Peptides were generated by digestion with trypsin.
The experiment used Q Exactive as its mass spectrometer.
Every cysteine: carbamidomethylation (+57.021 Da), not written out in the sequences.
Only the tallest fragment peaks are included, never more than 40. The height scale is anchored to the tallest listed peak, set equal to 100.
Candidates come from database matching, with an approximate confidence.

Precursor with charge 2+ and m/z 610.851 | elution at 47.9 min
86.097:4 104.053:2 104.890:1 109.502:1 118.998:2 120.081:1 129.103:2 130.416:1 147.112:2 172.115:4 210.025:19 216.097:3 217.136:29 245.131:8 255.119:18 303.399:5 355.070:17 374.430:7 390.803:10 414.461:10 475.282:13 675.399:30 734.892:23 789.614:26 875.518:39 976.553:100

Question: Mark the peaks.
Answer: 147.112 -> y(1) +K, 475.282 -> y(4) +TNL, 675.399 -> y(6) +SL, 875.518 -> y(8) +SI, 976.553 -> y(9) +T, 245.131 -> b(2) +ML, 129.103 -> y(1)-H2O, 217.136 -> a(2), 216.097 -> int TN, 86.097 -> immonium L/I, 104.053 -> immonium M

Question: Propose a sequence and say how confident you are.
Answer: MLTSISLTNLK (prob. 0.99)

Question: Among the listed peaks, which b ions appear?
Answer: b2.

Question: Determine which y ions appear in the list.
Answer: y1, y4, y6, y8 and y9.